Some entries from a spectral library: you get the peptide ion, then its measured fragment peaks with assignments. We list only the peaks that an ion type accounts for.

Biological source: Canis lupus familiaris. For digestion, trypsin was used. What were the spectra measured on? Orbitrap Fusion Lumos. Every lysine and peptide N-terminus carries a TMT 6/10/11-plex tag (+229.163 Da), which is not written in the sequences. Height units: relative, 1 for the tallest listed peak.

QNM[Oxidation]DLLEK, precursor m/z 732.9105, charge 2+
(230.170,1.00) intact tag,
(330.233,0.16) a1,
(358.228,0.39) b1,
(376.276,0.75) y1,
(444.276,0.24) a2,
(472.272,0.22) b2,
(505.318,0.25) y2,
(555.308,0.08) b3-CH4SO,
(618.401,0.17) y3,
(670.337,0.45) b4-CH4SO,
(783.421,0.15) b5-CH4SO,
(846.513,0.16) y5,
(896.503,0.15) b6-CH4SO,
(1025.545,0.21) b7-CH4SO
Conf.: 0.99

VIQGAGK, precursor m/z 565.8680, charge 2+
(101.071,0.02) Q immonium,
(230.170,1.00) intact tag,
(301.244,0.32) a1,
(314.147,0.04) QGAG internal,
(329.239,0.45) b1,
(376.276,0.25) y1,
(414.328,0.08) a2,
(433.298,0.20) y2,
(442.323,0.21) b2,
(544.328,0.13) y4-NH3,
(557.357,0.12) precursor-NH3++,
(561.357,0.24) y4,
(570.383,0.25) b3,
(670.451,0.05) a5,
(672.391,0.11) y5-NH3,
(689.418,0.15) y5,
(698.440,0.12) b5,
(802.502,0.51) y6
Conf.: 0.85